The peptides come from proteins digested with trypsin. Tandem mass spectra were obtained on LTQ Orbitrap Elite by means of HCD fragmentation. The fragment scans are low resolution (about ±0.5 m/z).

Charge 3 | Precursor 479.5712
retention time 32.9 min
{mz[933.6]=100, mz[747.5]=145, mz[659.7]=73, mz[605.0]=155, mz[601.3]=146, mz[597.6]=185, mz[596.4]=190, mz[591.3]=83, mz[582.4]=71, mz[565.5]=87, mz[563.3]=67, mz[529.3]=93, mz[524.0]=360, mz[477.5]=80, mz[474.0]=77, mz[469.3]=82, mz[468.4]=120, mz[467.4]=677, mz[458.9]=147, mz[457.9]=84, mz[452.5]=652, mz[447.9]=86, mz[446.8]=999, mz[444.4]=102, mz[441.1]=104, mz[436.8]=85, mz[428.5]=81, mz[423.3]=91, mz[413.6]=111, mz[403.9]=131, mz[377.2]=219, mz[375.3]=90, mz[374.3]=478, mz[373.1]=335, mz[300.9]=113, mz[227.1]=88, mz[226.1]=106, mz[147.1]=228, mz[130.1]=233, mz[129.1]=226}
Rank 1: ENM[+15.9949]LWFRAPEK
Confidence in the match: 99%
Modifications: oxidation on M3
Chemical formula: C65H97N17O18S
Precursor mass error: -0.0 ppm
Share of listed intensity explained: 41%
Organism: Ruminiclostridium cellulolyticum
Precursor neutral mass: 1435.692 Da
Order not fixed by the main ion series: N2-M3, A8-E10
Peaks accounted for: 129.1: y1-H2O, 147.1: y1, 226.1: b2-H2O, 300.9: y5 2+, 373.1: y3 or b3-H2O, 374.3: y6 2+, 436.8: y10 3+, 444.4: y4, 467.4: y7 2+, 474.0: p-H2O 3+, 524.0: y8 2+, 582.4: y5-H2O, 747.5: y6, 933.6: y7